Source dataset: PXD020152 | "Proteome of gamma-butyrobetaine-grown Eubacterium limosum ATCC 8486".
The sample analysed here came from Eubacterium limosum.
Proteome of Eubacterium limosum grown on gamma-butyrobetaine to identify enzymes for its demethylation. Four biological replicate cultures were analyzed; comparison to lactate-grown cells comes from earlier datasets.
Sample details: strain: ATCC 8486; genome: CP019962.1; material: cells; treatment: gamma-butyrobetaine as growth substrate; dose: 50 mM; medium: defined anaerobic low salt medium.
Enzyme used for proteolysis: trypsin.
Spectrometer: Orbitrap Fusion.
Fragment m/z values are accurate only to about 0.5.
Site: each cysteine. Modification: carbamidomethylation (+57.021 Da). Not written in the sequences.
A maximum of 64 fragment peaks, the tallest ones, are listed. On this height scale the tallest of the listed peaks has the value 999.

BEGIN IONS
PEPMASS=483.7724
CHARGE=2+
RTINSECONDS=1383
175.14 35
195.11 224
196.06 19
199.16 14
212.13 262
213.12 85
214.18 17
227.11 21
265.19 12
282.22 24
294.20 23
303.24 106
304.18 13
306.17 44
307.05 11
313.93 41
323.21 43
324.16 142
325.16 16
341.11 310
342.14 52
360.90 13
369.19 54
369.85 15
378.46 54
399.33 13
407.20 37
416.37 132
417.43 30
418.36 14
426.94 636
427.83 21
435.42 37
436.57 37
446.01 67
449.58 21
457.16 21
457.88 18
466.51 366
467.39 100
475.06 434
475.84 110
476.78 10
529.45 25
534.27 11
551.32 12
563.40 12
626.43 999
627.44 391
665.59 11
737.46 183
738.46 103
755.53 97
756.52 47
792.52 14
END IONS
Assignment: NPEPILQR 0.99
Mods: none
Molecular formula: C42H71N13O13
Calculated mass: 965.5294 Da
Precursor mass error: +0.8 ppm
Backbone bonds with an ion: 7 of 7
From protein: Carbon monoxide dehydrogenase (acsE, A0A0U3EME7)
Protein positions: 26-33
Precursor neutral mass: 965.530 Da
Fragment assignments:
- 175.14: y1
- 195.11: b2-NH3
- 212.13: b2
- 303.24: y2
- 313.93: y5++
- 323.21: b3-H2O
- 324.16: b3-NH3
- 341.11: b3
- 378.46: y6++
- 416.37: y3
- 417.43: y3 isotope
- 426.94: y7++
- 475.06: precursor-H2O++
- 529.45: y4
- 551.32: b5
- 626.43: y5
- 627.44: y5 isotope
- 737.46: y6-H2O
- 755.53: y6
- 756.52: y6 isotope